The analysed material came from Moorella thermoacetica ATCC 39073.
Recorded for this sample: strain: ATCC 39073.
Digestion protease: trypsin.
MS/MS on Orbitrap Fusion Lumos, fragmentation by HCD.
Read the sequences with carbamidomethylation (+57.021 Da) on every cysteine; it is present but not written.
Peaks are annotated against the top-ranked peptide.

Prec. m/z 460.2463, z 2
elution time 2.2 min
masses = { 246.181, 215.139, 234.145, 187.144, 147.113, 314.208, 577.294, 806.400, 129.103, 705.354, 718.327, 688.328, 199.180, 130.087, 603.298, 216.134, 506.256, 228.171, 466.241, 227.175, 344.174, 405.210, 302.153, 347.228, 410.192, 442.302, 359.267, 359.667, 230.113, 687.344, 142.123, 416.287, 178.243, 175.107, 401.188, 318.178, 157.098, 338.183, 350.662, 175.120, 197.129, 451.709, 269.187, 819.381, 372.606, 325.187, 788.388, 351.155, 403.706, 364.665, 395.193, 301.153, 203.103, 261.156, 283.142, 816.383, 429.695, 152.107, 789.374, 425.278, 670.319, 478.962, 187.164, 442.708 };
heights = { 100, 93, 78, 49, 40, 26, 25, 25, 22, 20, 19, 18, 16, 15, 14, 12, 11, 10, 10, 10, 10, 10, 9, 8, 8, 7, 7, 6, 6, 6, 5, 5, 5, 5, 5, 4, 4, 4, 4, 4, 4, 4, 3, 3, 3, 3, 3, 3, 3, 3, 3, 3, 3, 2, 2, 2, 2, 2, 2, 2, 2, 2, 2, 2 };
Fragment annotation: y1-H2O 129.103, y1-NH3 130.087, y1 147.113, a2 187.144, b2-H2O 197.129, b2 215.139, internal TQ 230.113, y2 261.156, y3-NH3 301.153, y3 318.178, b3-H2O 325.187, y7-H2O 2+ 344.174, y8-NH3 2+ 395.193, y8 2+ 403.706, y4 405.210, y5 506.256, y6 577.294, y7-H2O 687.344, y7-NH3 688.328, y7 705.354, y8-H2O 788.388, y8-NH3 789.374, y8 806.400
Top candidate: ITQATSGNK
Probability correct: 0.99
Calculated monoisotopic mass: 918.4771 Da; Error: +1.1 ppm; Cleavages seen: 8 of 8; Protein match: Copper amine oxidase-like protein (Moth_2343, Q2RG10); Precursor neutral mass: 918.478 Da; Order not fixed by the main ion series: none